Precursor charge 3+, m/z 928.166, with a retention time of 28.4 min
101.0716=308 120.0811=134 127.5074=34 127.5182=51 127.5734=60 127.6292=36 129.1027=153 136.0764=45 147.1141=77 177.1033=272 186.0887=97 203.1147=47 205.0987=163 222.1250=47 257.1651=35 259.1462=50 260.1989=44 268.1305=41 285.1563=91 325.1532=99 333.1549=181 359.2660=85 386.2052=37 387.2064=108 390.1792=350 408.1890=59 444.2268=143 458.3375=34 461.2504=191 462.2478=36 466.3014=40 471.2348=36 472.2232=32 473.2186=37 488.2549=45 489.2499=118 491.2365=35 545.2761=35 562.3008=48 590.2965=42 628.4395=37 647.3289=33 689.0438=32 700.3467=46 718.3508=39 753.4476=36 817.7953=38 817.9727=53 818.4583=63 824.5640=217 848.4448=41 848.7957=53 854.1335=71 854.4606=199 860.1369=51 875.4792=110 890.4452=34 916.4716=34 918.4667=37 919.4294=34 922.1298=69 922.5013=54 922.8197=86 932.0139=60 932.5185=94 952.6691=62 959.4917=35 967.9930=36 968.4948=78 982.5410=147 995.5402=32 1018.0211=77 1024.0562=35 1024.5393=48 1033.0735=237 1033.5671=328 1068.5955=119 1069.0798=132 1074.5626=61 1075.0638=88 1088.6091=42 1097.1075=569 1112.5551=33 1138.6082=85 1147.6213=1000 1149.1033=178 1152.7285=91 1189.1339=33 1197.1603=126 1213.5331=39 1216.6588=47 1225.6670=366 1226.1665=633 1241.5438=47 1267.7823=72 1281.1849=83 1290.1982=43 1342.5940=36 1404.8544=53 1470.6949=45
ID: GFQGVTGATTIN(+0.98)ETHDAEKPVGLVVIK (prob. 95%)
Chemical formula: C123H200N32O41 | Calculated monoisotopic mass: 2781.4549 Da | Measured neutral mass: 2781.476 Da | Order taken from the database: G1-F2, A17-E18, P20-V21, G22-L23
Identified fragments:
101.07 → imm. Q
120.08 → imm. F
129.10 → y1-H2O+
147.11 → y1+
177.10 → a2+
186.09 → internal QG
205.10 → b2+
260.20 → y2+
285.16 → internal QGV
333.15 → b3+
359.27 → y3+
386.21 → internal QGVT
390.18 → b4+
458.34 → y4+
461.25 → a5+
471.23 → b5-H2O+
472.22 → b5-NH3+
489.25 → b5+
562.30 → a6+
590.30 → b6+
628.44 → y6+
647.33 → b7+
700.35 → b8-H2O+
718.35 → b8+
753.45 → y14++
817.97 → y15++
824.56 → y8+
860.14 → y25+++
875.48 → y16++
922.50 → parent-NH3+++
932.01 → y17++
932.52 → y17++ M+1
952.67 → y9+
982.54 → y18++
1024.06 → y19-H2O++
1024.54 → y19-NH3++
1033.07 → y19++
1033.57 → y19++ M+1
1068.60 → y20++
1097.11 → y21++
1138.61 → y22-H2O++
1147.62 → y22++
1152.73 → y11+
1197.16 → y23++
1216.66 → y24-H2O++
1225.67 → y24++
1226.17 → y24++ M+1
1267.78 → y12+
1281.18 → y25-NH3++
1404.85 → y13+

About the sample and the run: Sample conditions: material: cells; genotype: wild type; treatment: electron donor: methanol; dose: 20 mM; medium: sulfate basal medium with cobalt and vitamin B12; time: mid-exponential phase. Digestion protease: trypsin. Peptides were fragmented with HCD and the spectra were recorded on Orbitrap Exploris 480.